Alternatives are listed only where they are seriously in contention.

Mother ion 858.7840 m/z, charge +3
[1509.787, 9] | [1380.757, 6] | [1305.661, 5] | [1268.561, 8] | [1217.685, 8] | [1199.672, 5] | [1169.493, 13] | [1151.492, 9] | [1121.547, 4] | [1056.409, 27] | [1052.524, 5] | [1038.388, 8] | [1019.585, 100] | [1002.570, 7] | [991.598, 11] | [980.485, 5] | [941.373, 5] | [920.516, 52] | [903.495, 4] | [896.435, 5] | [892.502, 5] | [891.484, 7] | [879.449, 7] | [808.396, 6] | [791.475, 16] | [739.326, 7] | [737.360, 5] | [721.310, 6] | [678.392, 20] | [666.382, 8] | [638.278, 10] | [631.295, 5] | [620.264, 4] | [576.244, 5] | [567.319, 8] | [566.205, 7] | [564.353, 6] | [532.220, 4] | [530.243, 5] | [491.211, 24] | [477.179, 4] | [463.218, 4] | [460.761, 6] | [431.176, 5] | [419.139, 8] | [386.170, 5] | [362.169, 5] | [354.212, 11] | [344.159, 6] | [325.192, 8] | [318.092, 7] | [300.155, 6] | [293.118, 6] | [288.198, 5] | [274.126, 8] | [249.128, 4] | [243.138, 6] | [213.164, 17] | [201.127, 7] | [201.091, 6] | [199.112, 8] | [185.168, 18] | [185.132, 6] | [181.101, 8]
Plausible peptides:
- KGPAPLNLEVPTYEFTSDDLVIVG, strong
PTMs: none; Calculated mass: 2573.3265 Da; Mass error: +1.4 ppm; Explained intensity: 53%; Precursor neutral mass: 2573.330 Da
Annotation:
[1509.787, 9] (b14) | [1380.757, 6] (b13) | [1305.661, 5] (n/a) | [1268.561, 8] (n/a) | [1217.685, 8] (b12) | [1199.672, 5] (b12-H2O) | [1169.493, 13] (n/a) | [1151.492, 9] (n/a) | [1121.547, 4] (n/a) | [1056.409, 27] (n/a) | [1052.524, 5] (n/a) | [1038.388, 8] (n/a) | [1019.585, 100] (b10) | [1002.570, 7] (n/a) | [991.598, 11] (n/a) | [980.485, 5] (b18++) | [941.373, 5] (n/a) | [920.516, 52] (b9) | [903.495, 4] (b9-NH3) | [896.435, 5] (n/a) | [892.502, 5] (n/a) | [891.484, 7] (n/a) | [879.449, 7] (b16++) | [808.396, 6] (n/a) | [791.475, 16] (b8) | [739.326, 7] (int. PTYEFT) | [737.360, 5] (n/a) | [721.310, 6] (n/a) | [678.392, 20] (b7) | [666.382, 8] (int. PLNLEV) | [638.278, 10] (int. PTYEF) | [631.295, 5] (n/a) | [620.264, 4] (n/a) | [576.244, 5] (n/a) | [567.319, 8] (n/a) | [566.205, 7] (n/a) | [564.353, 6] (b6) | [532.220, 4] (n/a) | [530.243, 5] (n/a) | [491.211, 24] (int. PTYE) | [477.179, 4] (n/a) | [463.218, 4] (n/a) | [460.761, 6] (b9++) | [431.176, 5] (int. SDDL) | [419.139, 8] (int. TSDD) | [386.170, 5] (n/a) | [362.169, 5] (int. PTY) | [354.212, 11] (b4) | [344.159, 6] (int. PTY-H2O) | [325.192, 8] (n/a) | [318.092, 7] (int. SDD) | [300.155, 6] (n/a) | [293.118, 6] (n/a) | [288.198, 5] (n/a) | [274.126, 8] (n/a) | [249.128, 4] (n/a) | [243.138, 6] (n/a) | [213.164, 17] (n/a) | [201.127, 7] (n/a) | [201.091, 6] (n/a) | [199.112, 8] (n/a) | [185.168, 18] (n/a) | [185.132, 6] (n/a) | [181.101, 8] (n/a)

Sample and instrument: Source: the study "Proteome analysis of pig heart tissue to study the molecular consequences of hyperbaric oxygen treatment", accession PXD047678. Species of origin: Sus scrofa domesticus. Proteins were subjected to digestion with trypsin. Spectra from Q Exactive, fragmentation method HCD.